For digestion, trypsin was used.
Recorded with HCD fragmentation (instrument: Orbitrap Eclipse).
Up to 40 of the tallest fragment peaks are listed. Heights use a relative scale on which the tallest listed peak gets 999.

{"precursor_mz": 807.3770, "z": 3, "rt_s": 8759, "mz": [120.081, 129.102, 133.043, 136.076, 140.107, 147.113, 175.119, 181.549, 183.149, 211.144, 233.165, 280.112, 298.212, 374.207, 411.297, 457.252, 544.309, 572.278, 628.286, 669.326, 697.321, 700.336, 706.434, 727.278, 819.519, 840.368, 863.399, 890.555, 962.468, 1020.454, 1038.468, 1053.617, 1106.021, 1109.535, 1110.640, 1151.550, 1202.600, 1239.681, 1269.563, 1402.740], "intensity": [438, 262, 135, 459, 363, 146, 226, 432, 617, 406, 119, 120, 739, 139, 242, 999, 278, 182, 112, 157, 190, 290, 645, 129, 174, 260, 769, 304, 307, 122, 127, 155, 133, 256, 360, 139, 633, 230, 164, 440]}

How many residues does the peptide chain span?
The peptide is 20 residues long.

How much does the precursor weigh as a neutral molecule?
The calculation (m/z − 1.00728) × 3 returns 2419.109 Da.

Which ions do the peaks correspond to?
{"Imm-F": 120.081, "Imm-C(cam)": 133.043, "Imm-Y": 136.076, "y1+": 175.119, "a2+": 233.165, "y4+": 457.252, "y5+": 572.278, "y6+": 700.336, "b7+": 840.368, "y7+": 863.399, "y8+": 962.468, "b9-H2O+": 1020.454, "b9+": 1038.468, "y9+": 1109.535, "b10+": 1151.550, "y10+": 1269.563}

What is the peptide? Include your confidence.
1) FLYGC(+57.02)QAPTIC(+57.02)FVYQDPQGR [very high]

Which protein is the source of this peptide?
DNA damage-binding protein 1 (DDB1, Q16531, Homo sapiens), residues 169 to 188.

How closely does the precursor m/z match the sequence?
The deviation from the calculated m/z of 807.3769 is +0.1 ppm.